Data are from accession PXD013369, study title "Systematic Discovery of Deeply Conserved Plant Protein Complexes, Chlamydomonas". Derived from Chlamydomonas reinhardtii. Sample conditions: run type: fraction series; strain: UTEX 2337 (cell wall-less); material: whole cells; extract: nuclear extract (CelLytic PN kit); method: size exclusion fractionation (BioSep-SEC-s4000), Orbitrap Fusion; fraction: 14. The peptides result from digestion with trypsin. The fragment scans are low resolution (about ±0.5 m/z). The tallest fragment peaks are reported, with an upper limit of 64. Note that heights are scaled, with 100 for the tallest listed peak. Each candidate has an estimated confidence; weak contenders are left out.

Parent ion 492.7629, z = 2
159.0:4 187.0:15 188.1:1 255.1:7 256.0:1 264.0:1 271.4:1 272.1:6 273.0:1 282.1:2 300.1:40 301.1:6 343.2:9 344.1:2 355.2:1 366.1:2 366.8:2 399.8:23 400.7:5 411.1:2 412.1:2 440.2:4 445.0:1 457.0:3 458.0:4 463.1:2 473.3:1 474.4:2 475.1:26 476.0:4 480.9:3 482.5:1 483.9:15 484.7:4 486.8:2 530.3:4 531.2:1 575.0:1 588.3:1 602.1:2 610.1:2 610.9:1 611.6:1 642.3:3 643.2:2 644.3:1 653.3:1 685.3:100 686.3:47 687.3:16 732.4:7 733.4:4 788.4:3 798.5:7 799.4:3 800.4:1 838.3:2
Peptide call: DALPNMPVK
Probability correct: 99%
Not ruled out: none
Modifications: none; Elemental formula: C43H73N11O13S; Matched intensity: 66%; Bonds covered: 4 of 8; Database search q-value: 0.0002; Source protein: Large ribosomal subunit protein uL14c (rpl14, P11094); Protein positions: 45-53; Taxon: Chlamydomonas reinhardtii
Fragment annotation:
mz,ion
685.3,y6
686.3,y6 13C
300.1,b3
399.8,y7^2+
483.9,precursor-H2O^2+
187.0,b2
343.2,y3
798.5,y7
272.1,a3
159.0,a2
642.3,b6
799.4,y7 13C
474.4,y4
643.2,b6 13C